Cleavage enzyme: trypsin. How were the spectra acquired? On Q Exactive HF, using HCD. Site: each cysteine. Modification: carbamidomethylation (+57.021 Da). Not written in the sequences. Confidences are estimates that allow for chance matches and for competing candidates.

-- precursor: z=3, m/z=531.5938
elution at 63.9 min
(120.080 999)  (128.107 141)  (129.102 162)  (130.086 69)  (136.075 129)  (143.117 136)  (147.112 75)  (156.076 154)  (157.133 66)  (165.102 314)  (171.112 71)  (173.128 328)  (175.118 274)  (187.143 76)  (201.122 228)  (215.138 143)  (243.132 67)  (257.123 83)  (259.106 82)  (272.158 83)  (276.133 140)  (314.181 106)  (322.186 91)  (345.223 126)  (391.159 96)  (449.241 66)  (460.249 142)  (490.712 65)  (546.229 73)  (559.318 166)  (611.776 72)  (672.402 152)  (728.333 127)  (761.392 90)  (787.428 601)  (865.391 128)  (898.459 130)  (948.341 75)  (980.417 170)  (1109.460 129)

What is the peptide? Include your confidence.
VTGLLEN[Deamidated]HNYEFR - 99%

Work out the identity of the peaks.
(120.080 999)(imm F)  (128.107 141)(?)  (129.102 162)(?)  (130.086 69)(?)  (136.075 129)(imm Y)  (143.117 136)(internal GL-CO)  (147.112 75)(?)  (156.076 154)(?)  (157.133 66)(?)  (165.102 314)(?)  (171.112 71)(internal GL)  (173.128 328)(a2)  (175.118 274)(y1)  (187.143 76)(?)  (201.122 228)(b2)  (215.138 143)(internal LE-CO)  (243.132 67)(internal LE)  (257.123 83)(?)  (259.106 82)(?)  (272.158 83)(internal TGL)  (276.133 140)(?)  (314.181 106)(?)  (322.186 91)(y2)  (345.223 126)(?)  (391.159 96)(?)  (449.241 66)(?)  (460.249 142)(?)  (490.712 65)(y7^2)  (546.229 73)(y8-H2O^2)  (559.318 166)(?)  (611.776 72)(y9^2)  (672.402 152)(?)  (728.333 127)(y5)  (761.392 90)(?)  (787.428 601)(?)  (865.391 128)(y6)  (898.459 130)(?)  (948.341 75)(?)  (980.417 170)(y7)  (1109.460 129)(y8)

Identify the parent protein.
Titin (Ttn, A2ASS6), residues 24587 to 24599.